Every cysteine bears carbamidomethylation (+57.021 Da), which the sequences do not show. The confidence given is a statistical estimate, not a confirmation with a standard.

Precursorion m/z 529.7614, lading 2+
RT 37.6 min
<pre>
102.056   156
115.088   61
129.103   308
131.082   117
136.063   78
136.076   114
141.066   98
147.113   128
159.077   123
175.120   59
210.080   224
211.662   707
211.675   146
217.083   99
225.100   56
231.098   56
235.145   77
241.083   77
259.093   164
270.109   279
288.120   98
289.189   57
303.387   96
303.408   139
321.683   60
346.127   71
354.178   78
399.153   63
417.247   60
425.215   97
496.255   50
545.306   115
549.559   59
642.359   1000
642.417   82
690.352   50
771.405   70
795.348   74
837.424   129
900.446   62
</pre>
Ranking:
1. ASEEPGAGAAAK [0.99]
Mods: none | Calculated monoisotopic mass: 1057.5040 Da | Matched intensity: 61% | Bond coverage: 7 of 11 | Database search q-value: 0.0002 | Residues the ladder does not order: A1-S2, G6-A7, G8-A9
Ions assigned:
<pre>
102.056   156 = E immonium
115.088   61 = none
129.103   308 = y1-H2O
131.082   117 = a2
136.063   78 = none
136.076   114 = none
141.066   98 = b2-H2O
147.113   128 = y1
159.077   123 = b2
175.120   59 = none
210.080   224 = none
211.662   707 = none
211.675   146 = none
217.083   99 = int(SE)
225.100   56 = none
231.098   56 = int(EE-CO)
235.145   77 = none
241.083   77 = int(EE-H2O)
259.093   164 = int(EE)
270.109   279 = b3-H2O
288.120   98 = b3
289.189   57 = y3
303.387   96 = none
303.408   139 = none
321.683   60 = y8 2+
346.127   71 = int(SEE)
354.178   78 = int(PGAGA)
399.153   63 = b4-H2O
417.247   60 = y5
425.215   97 = int(PGAGAA)
496.255   50 = none
545.306   115 = y7
549.559   59 = none
642.359   1000 = y8
642.417   82 = none
690.352   50 = none
771.405   70 = y9
795.348   74 = none
837.424   129 = none
900.446   62 = y10
</pre>

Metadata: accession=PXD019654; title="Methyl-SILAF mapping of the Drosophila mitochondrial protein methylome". Organism of origin: Drosophila melanogaster. Proteolysis: trypsin. Fragmentation: HCD.